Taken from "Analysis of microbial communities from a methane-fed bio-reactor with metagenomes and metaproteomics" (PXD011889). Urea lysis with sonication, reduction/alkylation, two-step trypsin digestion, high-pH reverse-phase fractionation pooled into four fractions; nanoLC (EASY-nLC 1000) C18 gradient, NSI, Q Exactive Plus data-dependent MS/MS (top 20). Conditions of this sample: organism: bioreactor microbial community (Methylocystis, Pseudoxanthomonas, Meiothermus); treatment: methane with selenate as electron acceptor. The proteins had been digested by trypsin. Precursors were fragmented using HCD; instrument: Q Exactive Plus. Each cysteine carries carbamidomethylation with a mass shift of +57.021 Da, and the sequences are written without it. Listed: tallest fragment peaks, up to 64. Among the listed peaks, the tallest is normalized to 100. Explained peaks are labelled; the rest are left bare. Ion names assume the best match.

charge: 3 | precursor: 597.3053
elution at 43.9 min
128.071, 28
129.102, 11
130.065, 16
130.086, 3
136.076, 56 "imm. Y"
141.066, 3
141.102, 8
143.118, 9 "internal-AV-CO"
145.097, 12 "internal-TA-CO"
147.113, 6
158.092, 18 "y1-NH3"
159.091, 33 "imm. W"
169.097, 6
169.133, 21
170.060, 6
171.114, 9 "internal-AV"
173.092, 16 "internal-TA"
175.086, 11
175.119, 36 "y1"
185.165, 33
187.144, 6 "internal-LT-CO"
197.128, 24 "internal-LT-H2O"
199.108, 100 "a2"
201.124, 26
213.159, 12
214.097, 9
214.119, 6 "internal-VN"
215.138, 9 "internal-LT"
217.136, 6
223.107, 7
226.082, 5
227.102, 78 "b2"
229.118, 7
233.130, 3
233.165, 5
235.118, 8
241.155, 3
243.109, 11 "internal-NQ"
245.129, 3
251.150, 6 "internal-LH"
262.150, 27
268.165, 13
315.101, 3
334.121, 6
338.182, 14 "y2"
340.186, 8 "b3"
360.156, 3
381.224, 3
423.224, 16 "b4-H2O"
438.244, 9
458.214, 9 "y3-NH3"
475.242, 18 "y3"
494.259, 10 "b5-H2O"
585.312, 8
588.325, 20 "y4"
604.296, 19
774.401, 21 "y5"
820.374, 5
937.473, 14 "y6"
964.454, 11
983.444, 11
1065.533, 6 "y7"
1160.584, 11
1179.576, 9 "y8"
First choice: [Delta:H(2)C(2)]-AELTAVNQYWLHYR [highly likely, 85%] / anything else [less likely, 15%]
Modified residues: an acetaldehyde adduct on the N-terminus; Calculated mass: 1788.8948 Da; Mass error: -0.4 ppm; Share of listed intensity explained: 60%; Cleavages seen: 10 of 13; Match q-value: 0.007